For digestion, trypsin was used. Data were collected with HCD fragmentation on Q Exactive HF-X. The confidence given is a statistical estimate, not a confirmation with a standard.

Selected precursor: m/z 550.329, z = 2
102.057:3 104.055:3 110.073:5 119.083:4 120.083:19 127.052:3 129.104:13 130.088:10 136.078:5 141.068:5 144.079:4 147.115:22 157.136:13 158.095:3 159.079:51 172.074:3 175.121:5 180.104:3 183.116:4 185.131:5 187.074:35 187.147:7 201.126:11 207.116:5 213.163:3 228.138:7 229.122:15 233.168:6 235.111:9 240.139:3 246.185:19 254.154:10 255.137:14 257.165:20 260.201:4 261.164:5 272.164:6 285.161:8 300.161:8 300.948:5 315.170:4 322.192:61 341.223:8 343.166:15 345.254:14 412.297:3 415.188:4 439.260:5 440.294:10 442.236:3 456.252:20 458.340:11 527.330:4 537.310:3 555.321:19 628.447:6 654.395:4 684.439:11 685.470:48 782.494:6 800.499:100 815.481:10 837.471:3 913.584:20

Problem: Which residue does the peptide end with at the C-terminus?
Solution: The residue is lysine (K).

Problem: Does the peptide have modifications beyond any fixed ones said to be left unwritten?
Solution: Yes. Reportable: deamidation on N1.

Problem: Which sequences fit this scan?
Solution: N(+0.98)AIDGGILVVK
Confidence in the match: 98%

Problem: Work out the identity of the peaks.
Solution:
y1	147.115
y2	246.185
y3	345.254
y4	458.340
y6	628.447
y7	685.470
y8	800.499
y9	913.584
b2	187.074
b3	300.161
b4	415.188
y1-H2O	129.104
y1-NH3	130.088
y8-H2O	782.494
a2	159.079
a3	272.164
int(AI-CO)	157.136
int(AI)	185.131
int(ID-CO)	201.126
int(LV)	213.163
int(GGI)	228.138
int(ID)	229.122
int(GGIL)	341.223
int(IDGG)	343.166